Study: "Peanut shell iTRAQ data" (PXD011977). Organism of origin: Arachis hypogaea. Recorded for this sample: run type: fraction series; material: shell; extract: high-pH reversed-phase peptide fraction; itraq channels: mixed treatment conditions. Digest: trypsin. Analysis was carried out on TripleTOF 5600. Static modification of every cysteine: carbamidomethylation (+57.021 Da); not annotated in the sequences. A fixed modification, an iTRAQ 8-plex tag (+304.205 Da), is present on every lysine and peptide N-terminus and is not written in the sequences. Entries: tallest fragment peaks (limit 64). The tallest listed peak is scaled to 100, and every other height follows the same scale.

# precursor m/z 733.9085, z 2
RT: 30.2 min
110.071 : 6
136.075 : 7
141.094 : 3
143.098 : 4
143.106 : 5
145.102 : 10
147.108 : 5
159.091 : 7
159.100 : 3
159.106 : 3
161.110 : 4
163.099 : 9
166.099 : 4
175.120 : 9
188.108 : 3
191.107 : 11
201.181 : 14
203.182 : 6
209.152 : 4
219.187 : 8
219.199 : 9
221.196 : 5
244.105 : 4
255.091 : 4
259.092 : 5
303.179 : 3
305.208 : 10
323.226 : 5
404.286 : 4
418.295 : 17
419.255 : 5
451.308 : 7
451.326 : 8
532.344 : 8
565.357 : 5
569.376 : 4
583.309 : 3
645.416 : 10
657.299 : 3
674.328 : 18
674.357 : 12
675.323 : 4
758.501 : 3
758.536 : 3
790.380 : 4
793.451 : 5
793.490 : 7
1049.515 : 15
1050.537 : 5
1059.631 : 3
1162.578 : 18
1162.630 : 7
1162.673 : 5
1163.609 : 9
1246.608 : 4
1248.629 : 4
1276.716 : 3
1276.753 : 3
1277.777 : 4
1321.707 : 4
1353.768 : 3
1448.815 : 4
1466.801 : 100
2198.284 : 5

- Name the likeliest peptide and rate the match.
  1) LFLDQGWQR (98%)

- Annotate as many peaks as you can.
  159.09 = immonium W, 175.12 = y1, 303.18 = y2, 418.30 = b1, 565.36 = b2, 657.30 = y5-NH3, 674.33 = y5, 793.49 = b4, 1049.52 = y8, 1466.80 = prec

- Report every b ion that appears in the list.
  b1, b2 and b4.

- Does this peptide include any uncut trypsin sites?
  No.

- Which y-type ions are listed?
  y1, y2, y5 and y8.

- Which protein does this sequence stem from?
  Leucine carboxyl methyltransferase 1 homolog (Ahy_A04g017796, A0A445DC48), residues 294 to 302 (other genes whose proteins hold it: 1).